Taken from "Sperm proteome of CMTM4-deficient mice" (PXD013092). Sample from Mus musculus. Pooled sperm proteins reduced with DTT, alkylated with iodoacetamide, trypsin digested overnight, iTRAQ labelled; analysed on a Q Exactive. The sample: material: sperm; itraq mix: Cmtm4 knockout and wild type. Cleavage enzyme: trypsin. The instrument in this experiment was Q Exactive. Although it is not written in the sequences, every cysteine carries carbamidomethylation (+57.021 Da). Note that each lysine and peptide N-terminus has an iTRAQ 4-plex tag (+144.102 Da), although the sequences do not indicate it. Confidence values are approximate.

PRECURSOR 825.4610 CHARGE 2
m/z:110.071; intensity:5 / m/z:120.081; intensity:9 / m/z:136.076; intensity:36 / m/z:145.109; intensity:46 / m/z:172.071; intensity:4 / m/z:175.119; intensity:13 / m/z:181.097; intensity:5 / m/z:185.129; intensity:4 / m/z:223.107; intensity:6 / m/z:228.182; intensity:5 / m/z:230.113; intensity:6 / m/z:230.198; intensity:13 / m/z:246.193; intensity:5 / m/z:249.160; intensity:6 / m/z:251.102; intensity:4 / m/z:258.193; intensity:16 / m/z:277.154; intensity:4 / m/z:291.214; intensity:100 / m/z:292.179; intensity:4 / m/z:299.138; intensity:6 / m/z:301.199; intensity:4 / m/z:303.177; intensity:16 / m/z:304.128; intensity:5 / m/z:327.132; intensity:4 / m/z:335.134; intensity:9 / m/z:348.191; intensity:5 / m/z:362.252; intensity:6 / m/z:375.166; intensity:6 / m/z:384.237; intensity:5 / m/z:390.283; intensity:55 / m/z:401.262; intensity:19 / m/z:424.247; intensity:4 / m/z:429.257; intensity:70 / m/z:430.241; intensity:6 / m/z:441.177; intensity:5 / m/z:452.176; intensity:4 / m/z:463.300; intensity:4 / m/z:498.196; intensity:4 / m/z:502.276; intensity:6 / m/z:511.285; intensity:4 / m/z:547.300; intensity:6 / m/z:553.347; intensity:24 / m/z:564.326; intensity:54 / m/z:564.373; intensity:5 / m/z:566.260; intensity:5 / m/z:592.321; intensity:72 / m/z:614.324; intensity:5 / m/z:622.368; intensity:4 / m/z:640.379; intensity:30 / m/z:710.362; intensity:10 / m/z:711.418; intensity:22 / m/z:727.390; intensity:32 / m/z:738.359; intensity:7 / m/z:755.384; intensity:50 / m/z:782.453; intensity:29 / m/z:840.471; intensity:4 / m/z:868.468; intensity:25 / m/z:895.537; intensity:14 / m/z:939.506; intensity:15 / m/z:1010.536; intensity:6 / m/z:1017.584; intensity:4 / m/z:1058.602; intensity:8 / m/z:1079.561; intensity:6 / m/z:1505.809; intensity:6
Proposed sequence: LGNYYIAASYVK - 99%
PTMs: only the fixed ones
Formula: C73[13C]6H120N16[15N]2O20
Precursor mass error: +0.4 ppm
Matched intensity: 84%
Cleavages seen: 10 of 11
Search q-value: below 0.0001
Taxon: Mus musculus
Measured neutral mass: 1648.907 Da
Peak annotations: y(1) at 291.214 | y(2) at 390.283 | y(3) at 553.347 | y(4) at 640.379 | y(5) at 711.418 | y(6) at 782.453 | y(7) at 895.537 | y(8) at 1058.602 | b(1) at 258.193 | b(3) at 429.257 | b(4) at 592.321 | b(5) at 755.384 | b(6) at 868.468 | b(7) at 939.506 | b(8) at 1010.536 | y(4)-H2O at 622.368 | b(5)-NH3 at 738.359 | b(9)-H2O at 1079.561 | a(1) at 230.198 | a(3) at 401.262 | a(4) at 564.326 | a(5) at 727.390 | a(6) at 840.471 | int GN at 172.071 | int IA at 185.129 | int SY-CO at 223.107 | int AAS at 230.113 | int YI-CO at 249.160 | int SY at 251.102 | int YI at 277.154 | int YY-CO at 299.138 | int YY at 327.132 | int GNY at 335.134 | int YIA at 348.191 | int NYY at 441.177 | int GNYY at 498.196 | immonium Y at 136.076 | tag ion at 145.109